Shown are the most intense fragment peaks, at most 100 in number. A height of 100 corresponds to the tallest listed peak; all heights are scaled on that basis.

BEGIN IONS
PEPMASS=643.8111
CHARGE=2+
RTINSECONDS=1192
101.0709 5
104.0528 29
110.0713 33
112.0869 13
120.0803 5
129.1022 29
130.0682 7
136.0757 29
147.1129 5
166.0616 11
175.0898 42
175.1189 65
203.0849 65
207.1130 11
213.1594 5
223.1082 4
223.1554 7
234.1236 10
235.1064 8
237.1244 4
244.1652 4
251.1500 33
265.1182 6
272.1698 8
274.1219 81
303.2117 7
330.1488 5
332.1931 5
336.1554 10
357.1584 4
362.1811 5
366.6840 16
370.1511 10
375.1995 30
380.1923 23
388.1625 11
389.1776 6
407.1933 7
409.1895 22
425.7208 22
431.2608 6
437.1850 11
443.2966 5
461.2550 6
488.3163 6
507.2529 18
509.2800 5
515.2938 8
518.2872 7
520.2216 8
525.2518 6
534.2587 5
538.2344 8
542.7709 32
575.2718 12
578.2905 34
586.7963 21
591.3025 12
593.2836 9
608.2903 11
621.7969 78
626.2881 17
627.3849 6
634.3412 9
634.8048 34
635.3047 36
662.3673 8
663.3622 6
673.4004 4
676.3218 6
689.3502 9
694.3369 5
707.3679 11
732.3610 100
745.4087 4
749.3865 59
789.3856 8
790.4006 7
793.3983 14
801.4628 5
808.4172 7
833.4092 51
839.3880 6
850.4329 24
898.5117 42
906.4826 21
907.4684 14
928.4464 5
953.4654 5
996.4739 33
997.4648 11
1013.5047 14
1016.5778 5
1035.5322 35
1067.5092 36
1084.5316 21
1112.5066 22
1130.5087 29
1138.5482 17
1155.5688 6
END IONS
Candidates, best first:
1. MAAYTPC(pam)FRR (0.75)
Annotated peaks: imm(M) = 104.0528; imm(R-NH3) = 112.0869; imm(F) = 120.0803; imm(Y) = 136.0757; a2 = 175.0898; y1 = 175.1189; b2 = 203.0849; int. AY-CO = 207.1130; int. AY = 235.1064; int. YT-CO = 237.1244; int. YT = 265.1182; b3 = 274.1219; int. AYT = 336.1554; y5-NH3^2 = 366.6840; y5^2 = 375.1995; int. AAYT = 407.1933; a4 = 409.1895; y6^2 = 425.7208; b4 = 437.1850; y7^2 = 507.2529; b5-H2O = 520.2216; y8-NH3^2 = 534.2587; b5 = 538.2344; y8^2 = 542.7709; int. PC(pam)FR = 575.2718; y9^2 = 578.2905; precursor-H2O^2 = 634.8048; precursor-H2O^2+i = 635.3047; y5-NH3 = 732.3610; y5 = 749.3865; y6-NH3 = 833.4092; y6 = 850.4329; y7-NH3 = 996.4739; y7 = 1013.5047; y8-NH3 = 1067.5092; y8 = 1084.5316; b9 = 1112.5066; y9-NH3 = 1138.5482; y9 = 1155.5688

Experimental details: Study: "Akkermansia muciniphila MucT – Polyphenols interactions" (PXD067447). The material is from Akkermansia muciniphila ATCC BAA-835. Conditions of this sample: strain: MucT (ATCC BAA-835); material: cells; medium: basal medium; treatment: vehicle control; time: 12 h. Proteolytic enzyme: trypsin. Setup: Orbitrap Exploris 480, HCD.